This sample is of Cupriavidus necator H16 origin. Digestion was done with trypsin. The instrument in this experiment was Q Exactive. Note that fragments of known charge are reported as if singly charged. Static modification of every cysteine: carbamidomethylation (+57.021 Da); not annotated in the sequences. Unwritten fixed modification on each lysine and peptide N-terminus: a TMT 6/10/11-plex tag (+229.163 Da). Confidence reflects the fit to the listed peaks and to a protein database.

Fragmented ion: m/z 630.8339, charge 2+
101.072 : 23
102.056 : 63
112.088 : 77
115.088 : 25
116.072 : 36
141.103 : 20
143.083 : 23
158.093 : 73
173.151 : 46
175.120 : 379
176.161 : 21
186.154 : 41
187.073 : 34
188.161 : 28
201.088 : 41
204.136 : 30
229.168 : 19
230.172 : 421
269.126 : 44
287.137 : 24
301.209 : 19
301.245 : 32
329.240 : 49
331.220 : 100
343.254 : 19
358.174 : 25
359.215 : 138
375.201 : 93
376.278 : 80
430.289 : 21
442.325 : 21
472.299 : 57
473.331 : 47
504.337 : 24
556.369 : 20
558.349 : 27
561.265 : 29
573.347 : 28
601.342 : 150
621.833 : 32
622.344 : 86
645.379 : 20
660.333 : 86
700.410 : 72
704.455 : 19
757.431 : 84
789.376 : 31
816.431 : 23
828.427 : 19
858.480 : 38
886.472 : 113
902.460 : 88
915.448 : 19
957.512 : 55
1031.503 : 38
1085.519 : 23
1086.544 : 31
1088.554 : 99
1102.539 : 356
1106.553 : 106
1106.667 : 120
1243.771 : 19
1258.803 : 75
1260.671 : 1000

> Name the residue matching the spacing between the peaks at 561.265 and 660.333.
A residue mass of 99.068, that of valine (V), matches the observed gap of 99.068.

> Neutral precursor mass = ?
With 1.00728 as the proton mass, (m/z − 1.00728) × 2 = 1259.653 Da.

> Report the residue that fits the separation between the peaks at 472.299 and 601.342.
Gap of 129.043 observed, consistent with residue mass 129.043 for glutamate (E).

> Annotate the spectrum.
mz,ion
1260.671,precursor
230.172,whole tag
175.120,y1
601.342,b3
359.215,b1
886.472,b6
331.220,a1
375.201,y3
902.460,y8
660.333,y6
757.431,b5
112.088,R-NH3 immonium
158.093,y1-NH3
700.410,b4
102.056,E immonium
472.299,b2
957.512,b7
858.480,a6
621.833,precursor-H2O++
789.376,y7
561.265,y5
573.347,a3
358.174,y3-NH3
287.137,y2-NH3

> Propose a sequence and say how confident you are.
ELEVGEAER
ID confidence: near certain, 99%

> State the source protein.
Membrane protein involved in colicin uptake (H16_A1430, Q0KBQ6), residues 123 to 131.